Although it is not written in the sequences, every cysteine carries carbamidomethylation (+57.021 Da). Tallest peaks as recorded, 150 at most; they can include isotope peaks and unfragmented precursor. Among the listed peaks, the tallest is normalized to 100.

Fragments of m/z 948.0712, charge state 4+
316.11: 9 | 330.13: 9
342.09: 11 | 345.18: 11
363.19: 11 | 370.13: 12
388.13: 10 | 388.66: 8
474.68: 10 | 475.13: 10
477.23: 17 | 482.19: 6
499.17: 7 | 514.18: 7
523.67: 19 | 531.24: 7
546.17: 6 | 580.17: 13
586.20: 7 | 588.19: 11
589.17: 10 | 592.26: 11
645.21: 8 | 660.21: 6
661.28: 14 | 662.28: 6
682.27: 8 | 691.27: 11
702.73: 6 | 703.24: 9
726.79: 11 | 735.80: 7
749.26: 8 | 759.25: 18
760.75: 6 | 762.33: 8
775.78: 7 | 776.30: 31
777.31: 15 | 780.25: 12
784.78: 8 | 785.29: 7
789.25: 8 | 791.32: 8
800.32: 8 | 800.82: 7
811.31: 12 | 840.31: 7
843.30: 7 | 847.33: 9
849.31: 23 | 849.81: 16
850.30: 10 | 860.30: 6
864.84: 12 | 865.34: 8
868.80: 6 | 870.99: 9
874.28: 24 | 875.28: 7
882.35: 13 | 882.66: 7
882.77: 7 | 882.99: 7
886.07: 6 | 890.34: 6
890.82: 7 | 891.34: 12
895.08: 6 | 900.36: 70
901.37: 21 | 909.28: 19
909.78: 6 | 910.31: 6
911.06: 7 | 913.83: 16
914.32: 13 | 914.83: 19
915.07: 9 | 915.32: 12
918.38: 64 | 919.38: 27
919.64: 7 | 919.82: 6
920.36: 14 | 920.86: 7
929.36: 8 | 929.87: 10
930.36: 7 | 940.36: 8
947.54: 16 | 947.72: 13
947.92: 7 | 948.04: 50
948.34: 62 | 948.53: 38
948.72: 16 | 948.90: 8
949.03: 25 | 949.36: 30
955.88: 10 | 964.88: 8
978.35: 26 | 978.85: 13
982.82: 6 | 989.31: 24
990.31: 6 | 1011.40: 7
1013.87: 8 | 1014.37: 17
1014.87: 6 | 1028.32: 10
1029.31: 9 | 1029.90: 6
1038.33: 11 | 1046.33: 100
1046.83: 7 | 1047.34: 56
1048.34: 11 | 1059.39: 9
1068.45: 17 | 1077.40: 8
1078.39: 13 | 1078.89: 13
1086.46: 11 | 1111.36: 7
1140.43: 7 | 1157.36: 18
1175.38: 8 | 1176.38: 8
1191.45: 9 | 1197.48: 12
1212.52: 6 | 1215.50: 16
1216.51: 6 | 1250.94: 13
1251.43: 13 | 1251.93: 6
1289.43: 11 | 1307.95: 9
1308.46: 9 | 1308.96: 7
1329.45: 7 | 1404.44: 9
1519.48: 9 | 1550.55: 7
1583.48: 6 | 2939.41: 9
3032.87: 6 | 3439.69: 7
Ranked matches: {"EEEESKDAPAES(ph)DAEEEAEDDDNEGDDS(ph)DNESK": "99%"}
Mods: phosphorylation on S12 and phosphorylation on S28; Molecular formula: C138H207N37O84P2; Calculated monoisotopic mass: 3788.2539 Da; Share of listed intensity explained: 66%; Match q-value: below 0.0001; Residues the ladder does not order: E4-D7, P9-A10, S12-D13, E31-K33
Annotated peaks: [(363.19, "y3"), (477.23, "y4"), (592.26, "y5"), (759.25, "y6"), (874.28, "y7"), (989.31, "y8"), (1046.33, "y9"), (523.67, "y9^2+"), (1175.38, "y10"), (588.19, "y10^2+"), (1289.43, "y11"), (645.21, "y11^2+"), (1404.44, "y12"), (702.73, "y12^2+"), (1519.48, "y13"), (1111.36, "y19^2+"), (388.13, "b3"), (847.33, "b7"), (918.38, "b8"), (1086.46, "b10"), (1215.50, "b11"), (749.26, "b13^2+"), (784.78, "b14^2+"), (849.31, "b15^2+"), (913.83, "b16^2+"), (978.35, "b17^2+"), (1013.87, "b18^2+"), (1078.39, "b19^2+"), (1250.94, "b22^2+"), (1307.95, "b23^2+"), (345.18, "y3-H2O"), (661.28, "y6-H3PO4"), (776.30, "y7-H3PO4"), (388.66, "y7-H3PO4^2+"), (891.34, "y8-H3PO4"), (1028.32, "y9-H2O"), (1029.31, "y9-NH3"), (474.68, "y9-H3PO4^2+"), (1077.40, "y10-H3PO4"), (1157.36, "y10-H2O"), (1191.45, "y11-H3PO4"), (868.80, "y16-H3PO4^2+"), (909.28, "y16-NH3^2+"), (1038.33, "y18-NH3^2+"), (370.13, "b3-H2O"), (499.17, "b4-H2O"), (586.20, "b5-H2O"), (900.36, "b8-H2O"), (1068.45, "b10-H2O"), (1197.48, "b11-H2O"), (1550.55, "b14-H2O"), (735.80, "b14-H3PO4^2+"), (775.78, "b14-H2O^2+"), (800.32, "b15-H3PO4^2+"), (840.31, "b15-H2O^2+"), (864.84, "b16-H3PO4^2+"), (929.36, "b17-H3PO4^2+"), (964.88, "b18-H3PO4^2+"), (316.11, "int(DAE)"), (330.13, "int(AEE)"), (475.13, "int(EDDD)"), (580.17, "int(PAES(ph)D)"), (662.28, "y6-H3PO4 isotope"), (703.24, "y12^2+ isotope"), (777.31, "y7-H3PO4 isotope"), (785.29, "b14^2+ isotope"), (800.82, "b15-H3PO4^2+ isotope"), (849.81, "b15^2+ isotope"), (850.30, "b15^2+ 2nd isotope"), (865.34, "b16-H3PO4^2+ isotope"), (875.28, "y7 isotope"), (901.37, "b8-H2O isotope"), (909.78, "y16-NH3^2+ isotope"), (914.32, "b16^2+ isotope"), (914.83, "b16^2+ 2nd isotope"), (919.38, "b8 isotope"), (929.87, "b17-H3PO4^2+ isotope"), (930.36, "b17-H3PO4^2+ 2nd isotope"), (978.85, "b17^2+ isotope"), (990.31, "y8 isotope"), (1014.37, "b18^2+ isotope"), (1014.87, "b18^2+ 2nd isotope"), (1047.34, "y9 isotope"), (1048.34, "y9 2nd isotope"), (1078.89, "b19^2+ isotope"), (1176.38, "y10 isotope"), (1216.51, "b11 isotope"), (1251.43, "b22^2+ isotope"), (1251.93, "b22^2+ 2nd isotope"), (1308.46, "b23^2+ isotope"), (1308.96, "b23^2+ 2nd isotope")]

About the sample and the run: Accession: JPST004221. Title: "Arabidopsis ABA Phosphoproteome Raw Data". The sample was sourced from Arabidopsis thaliana. Protease for the digest: trypsin. These are HCD spectra acquired on Q Exactive.